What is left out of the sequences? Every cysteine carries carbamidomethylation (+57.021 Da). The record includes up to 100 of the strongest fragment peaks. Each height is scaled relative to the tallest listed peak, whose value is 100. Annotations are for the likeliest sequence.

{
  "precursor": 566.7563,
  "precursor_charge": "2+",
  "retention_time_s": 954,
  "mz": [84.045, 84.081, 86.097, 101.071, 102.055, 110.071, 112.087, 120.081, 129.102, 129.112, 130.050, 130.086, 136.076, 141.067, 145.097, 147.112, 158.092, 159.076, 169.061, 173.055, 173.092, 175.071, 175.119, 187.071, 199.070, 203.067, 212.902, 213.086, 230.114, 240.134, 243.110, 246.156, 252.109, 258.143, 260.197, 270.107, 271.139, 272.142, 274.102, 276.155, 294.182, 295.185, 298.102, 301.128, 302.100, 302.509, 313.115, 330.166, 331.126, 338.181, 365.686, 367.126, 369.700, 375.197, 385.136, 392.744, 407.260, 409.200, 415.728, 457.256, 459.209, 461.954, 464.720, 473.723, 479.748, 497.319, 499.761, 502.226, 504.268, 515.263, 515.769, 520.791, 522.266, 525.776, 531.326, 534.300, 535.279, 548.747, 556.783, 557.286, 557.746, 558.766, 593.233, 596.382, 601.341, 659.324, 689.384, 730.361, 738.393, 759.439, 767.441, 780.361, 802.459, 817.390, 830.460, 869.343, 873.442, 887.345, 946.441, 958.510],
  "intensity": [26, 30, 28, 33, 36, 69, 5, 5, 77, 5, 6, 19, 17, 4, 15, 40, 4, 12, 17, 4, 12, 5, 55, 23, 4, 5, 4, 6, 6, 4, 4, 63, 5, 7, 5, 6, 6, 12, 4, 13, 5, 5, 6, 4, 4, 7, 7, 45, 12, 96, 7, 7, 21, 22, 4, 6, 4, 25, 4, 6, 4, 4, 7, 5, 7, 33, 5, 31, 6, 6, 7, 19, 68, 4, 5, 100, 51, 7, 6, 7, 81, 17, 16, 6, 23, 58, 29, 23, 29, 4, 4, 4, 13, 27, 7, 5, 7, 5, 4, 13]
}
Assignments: {"imm(E-H2O)": 84.045, "a1": 102.055, "imm(H)": 110.071, "imm(R-NH3)": 112.087, "imm(F)": 120.081, "imm(R)": 129.112, "y1-NH3": 158.092, "a2": 159.076, "b2-H2O": 169.061, "y1": 175.119, "b2": 187.071, "y2": 246.156, "internal GES": 274.102, "b3-H2O": 298.102, "y5(2+)": 330.166, "y6(2+)": 365.686, "y3": 375.197, "b4-H2O": 385.136, "y7(2+)": 409.200, "y8-H2O(2+)": 464.720, "y8(2+)": 473.723, "y9(2+)": 502.226, "y4": 522.266, "prec-H2O(2+)": 557.746, "b6-H2O": 593.233, "y5": 659.324, "y6": 730.361, "y7": 817.390, "b8-H2O": 869.343, "b8": 887.345, "y8": 946.441}
Candidates: {"EGESAHFEAR": "99%"}
Modified residues: none
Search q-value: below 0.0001
Precursor neutral mass: 1131.498 Da
Order not shown by the fragments: none

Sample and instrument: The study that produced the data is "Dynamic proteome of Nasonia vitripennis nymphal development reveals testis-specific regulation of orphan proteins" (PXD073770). This sample is of Nasonia vitripennis origin. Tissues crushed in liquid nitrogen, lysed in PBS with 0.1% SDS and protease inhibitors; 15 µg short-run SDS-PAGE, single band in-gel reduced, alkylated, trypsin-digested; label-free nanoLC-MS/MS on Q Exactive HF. The digestion used trypsin. What were the spectra measured on? Q Exactive HF.